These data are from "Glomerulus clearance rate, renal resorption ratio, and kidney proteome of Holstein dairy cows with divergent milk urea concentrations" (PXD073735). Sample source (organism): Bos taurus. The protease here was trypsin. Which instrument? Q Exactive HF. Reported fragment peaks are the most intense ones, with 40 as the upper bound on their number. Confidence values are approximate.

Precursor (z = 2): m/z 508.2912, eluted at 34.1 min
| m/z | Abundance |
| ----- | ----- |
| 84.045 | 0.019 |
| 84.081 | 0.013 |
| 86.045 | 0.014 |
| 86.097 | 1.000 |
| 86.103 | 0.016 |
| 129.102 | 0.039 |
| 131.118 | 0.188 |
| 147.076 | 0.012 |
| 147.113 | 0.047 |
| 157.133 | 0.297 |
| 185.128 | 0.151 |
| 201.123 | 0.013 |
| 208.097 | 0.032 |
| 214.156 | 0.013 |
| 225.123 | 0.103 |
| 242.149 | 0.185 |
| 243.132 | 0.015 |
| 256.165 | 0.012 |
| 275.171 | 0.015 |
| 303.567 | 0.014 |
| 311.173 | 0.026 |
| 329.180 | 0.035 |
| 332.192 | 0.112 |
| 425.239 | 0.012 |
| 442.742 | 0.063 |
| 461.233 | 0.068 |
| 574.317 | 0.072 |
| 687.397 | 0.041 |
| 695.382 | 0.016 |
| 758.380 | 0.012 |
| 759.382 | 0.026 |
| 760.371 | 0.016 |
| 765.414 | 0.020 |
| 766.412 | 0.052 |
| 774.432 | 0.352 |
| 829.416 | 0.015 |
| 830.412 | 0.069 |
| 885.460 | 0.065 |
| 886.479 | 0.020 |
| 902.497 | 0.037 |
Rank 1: IQSLLEGQK - 0.99
PTMs: none
Chemical formula: C44H78N12O15
Bonds covered: 8 of 8
From protein: Aldehyde dehydrogenase family 3 member A2 (ALDH3A2, A0A3Q1LJ52)
Species: Bos taurus
Neutral mass: 1014.568 Da
Order not shown by the fragments: none
Annotated peaks: 147.113 y_1; 275.171 y_2; 332.192 y_3; 461.233 y_4; 574.317 y_5; 687.397 y_6; 774.432 y_7; 902.497 y_8; 242.149 b_2; 329.180 b_3; 129.102 y_1-H2O; 885.460 y_8-NH3; 442.742 y_8-H2O++; 225.123 b_2-NH3; 311.173 b_3-H2O; 425.239 b_4-NH3; 214.156 a_2; 201.123 SL internal; 243.132 LE internal; 84.045 Imm-E-H2O; 84.081 Imm-K-NH3; 86.097 Imm-L/I